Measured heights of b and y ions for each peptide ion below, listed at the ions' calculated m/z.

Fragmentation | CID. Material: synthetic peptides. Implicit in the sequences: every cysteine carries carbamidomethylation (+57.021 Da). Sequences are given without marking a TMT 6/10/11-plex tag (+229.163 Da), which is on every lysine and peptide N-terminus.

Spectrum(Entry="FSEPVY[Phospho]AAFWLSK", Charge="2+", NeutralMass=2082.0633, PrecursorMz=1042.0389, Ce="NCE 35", msms=[(376.276,40,"y1"),(377.239,26,"b1"),(463.308,29,"y2"),(464.271,22,"b2"),(490.792,3,"y6(2+)"),(526.311,1,"y7(2+)"),(576.392,21,"y3"),(593.313,87,"b3"),(690.366,7,"b4"),(697.360,5,"y9(2+)"),(745.886,6,"y10(2+)"),(762.471,41,"y4"),(789.434,24,"b5"),(853.923,15,"y12(2+)"),(909.540,31,"y5"),(980.577,42,"y6"),(1032.464,77,"b6"),(1051.614,15,"y7"),(1103.501,15,"b7"),(1174.538,19,"b8"),(1294.643,14,"y8"),(1321.607,24,"b9"),(1393.712,9,"y9"),(1490.765,100,"y10"),(1507.686,12,"b10"),(1619.807,3,"y11"),(1620.770,13,"b11"),(1706.839,19,"y12"),(1707.802,14,"b12")])

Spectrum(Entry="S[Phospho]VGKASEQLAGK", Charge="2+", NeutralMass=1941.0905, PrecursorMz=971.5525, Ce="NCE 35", msms=[(376.276,8,"y1"),(397.169,2,"b1"),(433.297,7,"y2"),(504.334,4,"y3"),(553.258,2,"b3"),(617.418,4,"y4"),(719.889,2,"b9(2+)"),(723.938,4,"y10(2+)"),(745.477,10,"y5"),(755.408,1,"b10(2+)"),(773.472,19,"y11(2+)"),(783.918,100,"b11(2+)"),(874.520,21,"y6"),(910.516,8,"b4"),(961.552,6,"y7"),(1032.589,9,"y8"),(1197.628,3,"b7"),(1325.687,2,"b8"),(1389.847,2,"y9"),(1438.771,2,"b9"),(1446.868,5,"y10"),(1509.808,3,"b10"),(1545.937,6,"y11")])

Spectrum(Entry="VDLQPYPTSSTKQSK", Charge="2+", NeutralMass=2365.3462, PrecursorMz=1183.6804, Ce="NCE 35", msms=[(376.276,3,"y1"),(444.266,46,"b2"),(463.308,4,"y2"),(557.350,23,"b3"),(591.366,4,"y3"),(685.408,76,"b4"),(711.422,22,"y9(2+)"),(782.461,9,"b5"),(792.953,3,"y10(2+)"),(841.480,44,"y11(2+)"),(888.501,2,"b12(2+)"),(905.509,3,"y12(2+)"),(945.524,35,"b6"),(948.624,6,"y4"),(952.530,5,"b13(2+)"),(962.051,35,"y13(2+)"),(996.046,5,"b14(2+)"),(1019.565,12,"y14(2+)"),(1042.577,1,"b7"),(1049.672,6,"y5"),(1136.704,10,"y6"),(1143.625,6,"b8"),(1223.736,10,"y7"),(1230.657,2,"b9"),(1317.689,1,"b10"),(1324.784,5,"y8"),(1418.736,2,"b11"),(1421.836,69,"y9"),(1584.900,9,"y10"),(1681.953,100,"y11"),(1775.994,2,"b12"),(1810.011,7,"y12"),(1904.053,2,"b13"),(1923.095,16,"y13"),(1991.085,1,"b14")])

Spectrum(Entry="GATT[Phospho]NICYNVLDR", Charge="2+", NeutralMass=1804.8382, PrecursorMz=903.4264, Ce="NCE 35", msms=[(287.192,5,"b1"),(290.146,1,"y2"),(358.229,9,"b2"),(403.230,5,"y3"),(459.276,10,"b3"),(502.298,9,"y4"),(583.785,1,"y9(2+)"),(616.341,10,"y5"),(640.290,9,"b4"),(674.292,5,"y10(2+)"),(724.816,4,"y11(2+)"),(754.333,6,"b5"),(760.334,4,"y12(2+)"),(779.405,15,"y6"),(867.417,39,"b6"),(939.435,40,"y7"),(1027.448,11,"b7"),(1052.519,15,"y8"),(1166.562,100,"y9"),(1190.511,8,"b8"),(1304.554,16,"b9"),(1347.576,2,"y10"),(1403.623,5,"b10"),(1448.624,3,"y11"),(1516.707,6,"b11"),(1519.661,2,"y12"),(1631.734,23,"b12")])